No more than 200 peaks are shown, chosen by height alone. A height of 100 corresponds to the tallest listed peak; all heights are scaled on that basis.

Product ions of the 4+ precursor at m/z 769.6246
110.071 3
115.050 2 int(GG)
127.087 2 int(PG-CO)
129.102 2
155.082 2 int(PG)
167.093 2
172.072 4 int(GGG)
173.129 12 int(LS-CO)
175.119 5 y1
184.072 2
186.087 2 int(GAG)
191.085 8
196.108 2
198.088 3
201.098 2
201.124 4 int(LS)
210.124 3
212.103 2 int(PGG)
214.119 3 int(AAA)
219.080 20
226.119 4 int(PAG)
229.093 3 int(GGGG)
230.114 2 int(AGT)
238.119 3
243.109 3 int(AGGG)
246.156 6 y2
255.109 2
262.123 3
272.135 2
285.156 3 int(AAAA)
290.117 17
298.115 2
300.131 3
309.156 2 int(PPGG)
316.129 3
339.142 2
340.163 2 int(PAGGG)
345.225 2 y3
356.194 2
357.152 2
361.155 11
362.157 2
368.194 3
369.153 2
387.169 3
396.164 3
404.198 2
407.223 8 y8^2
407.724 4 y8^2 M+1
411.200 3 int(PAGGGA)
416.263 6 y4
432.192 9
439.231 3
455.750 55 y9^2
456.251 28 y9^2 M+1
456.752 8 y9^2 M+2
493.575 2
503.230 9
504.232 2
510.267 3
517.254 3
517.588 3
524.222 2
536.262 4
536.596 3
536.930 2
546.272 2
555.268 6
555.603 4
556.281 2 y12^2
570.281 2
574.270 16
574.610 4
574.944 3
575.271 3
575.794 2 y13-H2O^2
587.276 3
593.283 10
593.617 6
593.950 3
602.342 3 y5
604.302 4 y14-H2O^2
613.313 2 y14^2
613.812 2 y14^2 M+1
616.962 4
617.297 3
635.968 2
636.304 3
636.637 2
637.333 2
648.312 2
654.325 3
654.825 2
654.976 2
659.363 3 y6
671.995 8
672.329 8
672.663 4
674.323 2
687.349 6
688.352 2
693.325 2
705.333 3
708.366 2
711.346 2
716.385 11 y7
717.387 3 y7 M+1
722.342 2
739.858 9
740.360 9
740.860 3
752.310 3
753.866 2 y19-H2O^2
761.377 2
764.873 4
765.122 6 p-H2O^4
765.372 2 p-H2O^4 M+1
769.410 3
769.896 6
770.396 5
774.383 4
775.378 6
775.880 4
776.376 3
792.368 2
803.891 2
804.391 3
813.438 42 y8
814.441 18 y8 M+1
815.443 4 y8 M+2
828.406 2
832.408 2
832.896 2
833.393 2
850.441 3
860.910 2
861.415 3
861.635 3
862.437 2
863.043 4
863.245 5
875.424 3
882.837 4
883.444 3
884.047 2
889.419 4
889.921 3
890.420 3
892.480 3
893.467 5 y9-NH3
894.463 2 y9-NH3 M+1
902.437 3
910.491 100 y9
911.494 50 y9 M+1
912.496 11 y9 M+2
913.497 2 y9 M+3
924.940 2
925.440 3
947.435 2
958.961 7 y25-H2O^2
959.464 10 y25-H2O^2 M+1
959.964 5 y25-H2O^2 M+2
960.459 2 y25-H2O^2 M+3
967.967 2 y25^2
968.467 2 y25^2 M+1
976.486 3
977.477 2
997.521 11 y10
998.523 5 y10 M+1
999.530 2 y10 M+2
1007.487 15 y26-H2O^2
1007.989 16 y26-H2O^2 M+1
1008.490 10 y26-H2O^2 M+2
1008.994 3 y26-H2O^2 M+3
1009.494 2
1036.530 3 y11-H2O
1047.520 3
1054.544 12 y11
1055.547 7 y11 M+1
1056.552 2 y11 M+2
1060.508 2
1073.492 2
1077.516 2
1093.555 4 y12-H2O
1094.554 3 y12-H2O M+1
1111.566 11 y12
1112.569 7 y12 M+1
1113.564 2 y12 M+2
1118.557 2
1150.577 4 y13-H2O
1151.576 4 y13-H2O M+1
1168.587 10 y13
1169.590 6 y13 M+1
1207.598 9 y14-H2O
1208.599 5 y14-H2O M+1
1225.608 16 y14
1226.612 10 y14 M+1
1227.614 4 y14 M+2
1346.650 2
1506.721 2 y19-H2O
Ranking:
* MAAAAAALSGAGTPPAGGGAGGGGAGGGGSPPGGWAVAR	90%
Modified residues: none; Theoretical neutral mass: 3074.4741 Da; Share of listed intensity explained: 60%; Bond coverage: 15 of 38; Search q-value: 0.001; Source protein: Forkhead box protein K2 (FOXK2, Q01167); Protein positions: 1-39; Measured neutral mass: 3074.469 Da; Stretches of unproven order: M1-P14, P15-A25

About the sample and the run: The sample is from Homo sapiens. Conditions of this sample: material: immunoprecipitated FOXK2 protein; extract: FOXK2 immunoprecipitation, S-Trap digest. The protein sample was treated with trypsin for digestion. Fragmentation was carried out by HCD, with Orbitrap Fusion Lumos as the instrument.